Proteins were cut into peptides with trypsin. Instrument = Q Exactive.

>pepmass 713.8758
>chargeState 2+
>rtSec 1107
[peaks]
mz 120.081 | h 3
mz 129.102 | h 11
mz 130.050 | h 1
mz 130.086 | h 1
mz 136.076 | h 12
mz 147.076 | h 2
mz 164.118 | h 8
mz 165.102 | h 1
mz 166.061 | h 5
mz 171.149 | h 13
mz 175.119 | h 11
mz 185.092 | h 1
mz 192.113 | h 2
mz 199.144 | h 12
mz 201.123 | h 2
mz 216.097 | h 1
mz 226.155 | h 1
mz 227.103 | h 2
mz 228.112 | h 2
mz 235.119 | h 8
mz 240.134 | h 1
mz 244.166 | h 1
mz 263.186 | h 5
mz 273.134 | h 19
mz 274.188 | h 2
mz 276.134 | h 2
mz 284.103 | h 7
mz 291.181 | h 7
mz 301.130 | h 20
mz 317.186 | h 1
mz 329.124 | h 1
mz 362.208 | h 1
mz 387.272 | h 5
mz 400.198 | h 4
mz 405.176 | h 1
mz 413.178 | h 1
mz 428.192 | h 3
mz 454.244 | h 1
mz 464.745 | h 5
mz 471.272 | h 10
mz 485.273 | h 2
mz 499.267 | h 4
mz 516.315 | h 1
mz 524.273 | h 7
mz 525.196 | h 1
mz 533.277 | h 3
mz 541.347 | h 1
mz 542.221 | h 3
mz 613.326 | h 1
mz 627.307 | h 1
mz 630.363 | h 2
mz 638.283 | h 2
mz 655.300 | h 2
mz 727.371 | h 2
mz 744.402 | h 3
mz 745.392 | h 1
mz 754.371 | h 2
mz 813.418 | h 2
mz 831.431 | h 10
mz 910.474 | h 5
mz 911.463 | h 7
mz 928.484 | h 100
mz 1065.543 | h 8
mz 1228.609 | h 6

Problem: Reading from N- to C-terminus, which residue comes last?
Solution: R, arginine.

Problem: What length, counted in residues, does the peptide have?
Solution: It contains 12 residues.

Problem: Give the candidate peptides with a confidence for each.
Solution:
1) VVYHPSNNELVR	99%

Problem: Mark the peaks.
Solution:
175.12	y1
274.19	y2
387.27	y3
516.32	y4
630.36	y5
744.40	y6
831.43	y7
928.48	y8
464.75	y8++
1065.54	y9
533.28	y9++
1228.61	y10
199.14	b2
362.21	b3
499.27	b4
613.33	y5-NH3
727.37	y6-NH3
813.42	y7-H2O
910.47	y8-H2O
911.46	y8-NH3
524.27	y9-H2O++
171.15	a2
471.27	a4
185.09	int(PS)
235.12	int(HP)
273.13	int(YH-CO)
301.13	int(YH)
400.20	int(VYH)
413.18	int(PSNN)
542.22	int(PSNNE)
655.30	int(PSNNEL)
136.08	Y immonium

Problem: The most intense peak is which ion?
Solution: That's y8 at m/z 928.484, in other words the last 8 residues (PSNNELVR), charge 1+.